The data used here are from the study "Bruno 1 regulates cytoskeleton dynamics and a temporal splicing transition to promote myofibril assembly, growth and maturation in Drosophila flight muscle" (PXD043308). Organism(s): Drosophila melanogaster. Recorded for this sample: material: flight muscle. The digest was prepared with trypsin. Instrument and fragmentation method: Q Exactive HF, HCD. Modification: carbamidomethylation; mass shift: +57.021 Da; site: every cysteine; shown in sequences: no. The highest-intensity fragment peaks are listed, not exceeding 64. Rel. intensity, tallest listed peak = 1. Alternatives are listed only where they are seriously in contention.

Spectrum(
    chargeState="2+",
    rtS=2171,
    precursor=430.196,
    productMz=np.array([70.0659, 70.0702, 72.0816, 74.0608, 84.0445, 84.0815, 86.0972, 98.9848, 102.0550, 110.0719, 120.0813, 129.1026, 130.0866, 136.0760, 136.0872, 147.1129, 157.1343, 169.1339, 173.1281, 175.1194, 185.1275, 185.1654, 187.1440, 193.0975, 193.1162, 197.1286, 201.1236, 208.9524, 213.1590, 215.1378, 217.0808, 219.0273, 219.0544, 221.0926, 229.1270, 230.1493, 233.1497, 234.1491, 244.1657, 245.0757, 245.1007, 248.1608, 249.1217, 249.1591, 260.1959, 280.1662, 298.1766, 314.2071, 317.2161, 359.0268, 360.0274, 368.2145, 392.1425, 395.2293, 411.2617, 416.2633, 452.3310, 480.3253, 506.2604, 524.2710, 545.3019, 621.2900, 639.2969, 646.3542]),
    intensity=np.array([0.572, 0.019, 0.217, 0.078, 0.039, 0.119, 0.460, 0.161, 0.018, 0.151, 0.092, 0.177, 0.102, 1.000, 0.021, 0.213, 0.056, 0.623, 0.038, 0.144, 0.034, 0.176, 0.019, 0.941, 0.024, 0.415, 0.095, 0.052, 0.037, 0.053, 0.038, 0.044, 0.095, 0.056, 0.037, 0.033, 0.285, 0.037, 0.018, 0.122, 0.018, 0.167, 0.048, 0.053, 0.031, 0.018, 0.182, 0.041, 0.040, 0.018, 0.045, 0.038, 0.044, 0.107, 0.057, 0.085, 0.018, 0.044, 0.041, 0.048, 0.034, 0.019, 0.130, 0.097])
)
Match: GYDEFTK [very high]
Mods: none
Chemical formula: C39H54N8O14
Calculated mass: 858.3759 Da
Bond coverage: 5 of 6
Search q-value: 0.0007
Protein's organism: Drosophila melanogaster
Annotation: 136.0760 Y immonium; 193.0975 a2; 147.1129 y1; 129.1026 y1-H2O; 248.1608 y2; 639.2969 y5; 84.0815 K-NH3 immonium; 395.2293 y3; 130.0866 y1-NH3; 120.0813 F immonium; 74.0608 T immonium; 221.0926 b2; 524.2710 y4; 392.1425 internal DEF; 506.2604 y4-H2O; 84.0445 E-H2O immonium; 230.1493 y2-H2O; 621.2900 y5-H2O; 102.0550 E immonium